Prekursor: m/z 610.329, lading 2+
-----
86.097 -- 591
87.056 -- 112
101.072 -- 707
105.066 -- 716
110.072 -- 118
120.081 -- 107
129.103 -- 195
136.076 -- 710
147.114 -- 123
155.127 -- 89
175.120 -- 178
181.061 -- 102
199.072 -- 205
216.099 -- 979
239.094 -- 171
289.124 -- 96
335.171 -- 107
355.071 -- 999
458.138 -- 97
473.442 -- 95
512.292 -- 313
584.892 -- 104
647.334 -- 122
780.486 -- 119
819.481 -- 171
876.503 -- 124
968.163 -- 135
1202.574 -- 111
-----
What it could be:
#1 SQQGPPITQQK(+8.01): almost certain
Share of listed intensity explained: 41%
Ion assignments: 216.099 b2, 101.072 Imm-Q, 86.097 Imm-L/I, 512.292 y4, 199.072 b2-NH3, 819.481 y7, 876.503 y8, 155.127 y1

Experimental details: Protein cleavage by trypsin. Measurements were performed with Q Exactive Plus as the instrument. Fragment peaks have been charge-reduced to 1+ wherever their charge could be determined.